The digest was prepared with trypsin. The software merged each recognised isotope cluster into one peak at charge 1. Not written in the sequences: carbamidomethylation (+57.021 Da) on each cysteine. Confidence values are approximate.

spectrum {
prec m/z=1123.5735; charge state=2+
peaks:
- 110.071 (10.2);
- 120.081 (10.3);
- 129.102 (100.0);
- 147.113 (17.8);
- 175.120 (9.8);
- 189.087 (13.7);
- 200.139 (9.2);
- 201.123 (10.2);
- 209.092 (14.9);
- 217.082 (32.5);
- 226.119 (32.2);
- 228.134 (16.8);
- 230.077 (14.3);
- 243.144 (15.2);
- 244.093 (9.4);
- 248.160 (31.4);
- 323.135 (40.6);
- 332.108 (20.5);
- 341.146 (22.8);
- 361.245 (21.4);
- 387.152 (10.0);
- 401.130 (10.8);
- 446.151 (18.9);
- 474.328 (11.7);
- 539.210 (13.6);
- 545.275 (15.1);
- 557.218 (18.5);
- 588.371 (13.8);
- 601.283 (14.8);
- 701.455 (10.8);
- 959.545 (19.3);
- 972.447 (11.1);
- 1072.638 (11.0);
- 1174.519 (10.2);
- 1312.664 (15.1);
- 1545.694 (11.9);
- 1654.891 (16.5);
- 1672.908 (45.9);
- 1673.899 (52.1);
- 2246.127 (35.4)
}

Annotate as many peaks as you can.
147.113 [y1 +K], 248.160 [y2 +T], 361.245 [y3 +L], 474.328 [y4 +L], 588.371 [y5 +N], 701.455 [y6 +L], 959.545 [y8 +EE], 1672.908 [y15], 217.082 [b2 +SE], 332.108 [b3 +D], 446.151 [b4 +N], 1174.519 [b11], 1545.694 [b14 +IEE], 129.102 [y1-18], 1654.891 [y15-18], 557.218 [b5-17], 189.087 [a2], 2246.127 [precursor], 387.152 [PSSD internal], 601.283 [PSSDTL internal], 1673.899 [y15 iso1]

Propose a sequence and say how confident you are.
SEDNKPSSDTLIEELNLLTK, near certain, 99%

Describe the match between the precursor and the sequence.
Taking 1123.5735 as the calculated m/z, the error equals 0.0 ppm.

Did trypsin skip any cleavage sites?
No missed sites.

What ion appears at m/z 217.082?
m/z 217.082 is assigned as b2, that is, the first 2 residues (SE), charge 1+.

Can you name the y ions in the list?
y1, y2, y3, y4, y5, y6, y8 and y15.